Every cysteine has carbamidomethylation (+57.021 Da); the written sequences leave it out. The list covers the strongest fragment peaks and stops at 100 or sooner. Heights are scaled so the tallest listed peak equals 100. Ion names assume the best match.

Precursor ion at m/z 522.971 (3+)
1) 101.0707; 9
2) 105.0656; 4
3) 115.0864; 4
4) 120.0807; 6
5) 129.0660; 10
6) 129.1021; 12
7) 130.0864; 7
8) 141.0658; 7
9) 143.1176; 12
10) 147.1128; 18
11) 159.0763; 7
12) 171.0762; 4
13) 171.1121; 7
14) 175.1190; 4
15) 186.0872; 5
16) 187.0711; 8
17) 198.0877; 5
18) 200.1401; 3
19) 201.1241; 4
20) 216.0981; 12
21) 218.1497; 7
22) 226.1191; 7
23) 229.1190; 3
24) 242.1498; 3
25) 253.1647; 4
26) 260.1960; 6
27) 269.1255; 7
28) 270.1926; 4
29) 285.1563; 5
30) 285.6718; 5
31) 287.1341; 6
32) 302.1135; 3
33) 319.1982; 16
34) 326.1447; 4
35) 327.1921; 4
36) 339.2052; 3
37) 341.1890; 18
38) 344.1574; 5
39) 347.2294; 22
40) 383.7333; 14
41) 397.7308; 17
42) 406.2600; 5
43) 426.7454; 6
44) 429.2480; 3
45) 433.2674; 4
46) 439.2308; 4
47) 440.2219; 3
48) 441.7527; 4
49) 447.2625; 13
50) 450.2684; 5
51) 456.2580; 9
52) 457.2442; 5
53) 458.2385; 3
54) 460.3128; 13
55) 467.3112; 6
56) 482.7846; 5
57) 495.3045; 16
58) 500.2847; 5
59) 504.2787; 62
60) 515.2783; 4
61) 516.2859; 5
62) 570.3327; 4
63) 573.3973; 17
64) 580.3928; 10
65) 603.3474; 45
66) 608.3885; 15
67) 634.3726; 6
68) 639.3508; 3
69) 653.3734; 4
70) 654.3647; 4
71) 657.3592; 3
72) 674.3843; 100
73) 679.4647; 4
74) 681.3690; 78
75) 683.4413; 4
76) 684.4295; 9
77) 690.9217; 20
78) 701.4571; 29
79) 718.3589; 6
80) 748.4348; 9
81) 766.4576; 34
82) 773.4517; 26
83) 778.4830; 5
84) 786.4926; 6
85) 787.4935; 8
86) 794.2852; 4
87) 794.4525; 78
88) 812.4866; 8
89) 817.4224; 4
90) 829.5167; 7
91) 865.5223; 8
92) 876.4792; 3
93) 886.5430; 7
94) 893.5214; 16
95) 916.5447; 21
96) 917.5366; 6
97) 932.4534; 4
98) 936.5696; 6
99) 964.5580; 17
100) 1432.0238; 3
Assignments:
| m/z | ion |
|---|---|
| 147.1128 | y1 |
| 218.1497 | y2 |
| 319.1982 | y3 |
| 504.2787 | y5 |
| 603.3474 | y6 |
| 674.3843 | y7 |
| 773.4517 | y8 |
| 886.5430 | y9 |
| 634.3726 | y12²⁺ |
| 690.9217 | y13²⁺ |
| 748.4348 | y14²⁺ |
| 187.0711 | b2 |
| 456.2580 | b4 |
| 681.3690 | b6 |
| 341.1890 | b6²⁺ |
| 794.4525 | b7 |
| 397.7308 | b7²⁺ |
| 893.5214 | b8 |
| 964.5580 | b9 |
| 482.7846 | b9²⁺ |
| 129.1021 | y1-H2O |
| 130.0864 | y1-NH3 |
| 200.1401 | y2-H2O |
| 201.1241 | y2-NH3 |
| 429.2480 | y4-H2O |
| 657.3592 | y7-NH3 |
| 439.2308 | b4-NH3 |
| 159.0763 | a2 |
| 653.3734 | a6 |
| 766.4576 | a7 |
| 865.5223 | a8 |
| 936.5696 | a9 |
| 143.1176 | int. VA-CO |
| 171.1121 | int. VA |
| 186.0872 | int. GQ |
| 226.1191 | int. PQ |
| 229.1190 | int. DL |
| 242.1498 | int. QI |
| 269.1255 | int. GQT-H2O |
| 270.1926 | int. LR |
| 285.1563 | int. VGQ |
| 287.1341 | int. GQT |
| 339.2052 | int. PQI |
| 495.3045 | int. LRPQ |
| 101.0707 | imm. Q |
Shortlist:
  ADLRPQIVAVGQTAK (99%)
Formula: C68H119N21O21
Explained intensity: 66%
Protein match: Uncharacterized protein (TGME49_320760, A0A125YND7)
Residues: 80-94
Organism: Toxoplasma gondii
Neutral mass: 1565.891 Da
Probably co-isolated: GASQQLLSLK/2 at m/z 522.81, with b2 129.0660, b3 216.0981, y2 260.1960, b4 344.1574, y3 347.2294, y4 460.3128, y5 573.3973, y6 701.4571, y7 829.5167, y8 916.5447

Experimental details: Sample origin: Toxoplasma gondii ME49. Sample details: strain: ME49; extract: in-gel tryptic digest. The protease used was trypsin. Run on Orbitrap Eclipse.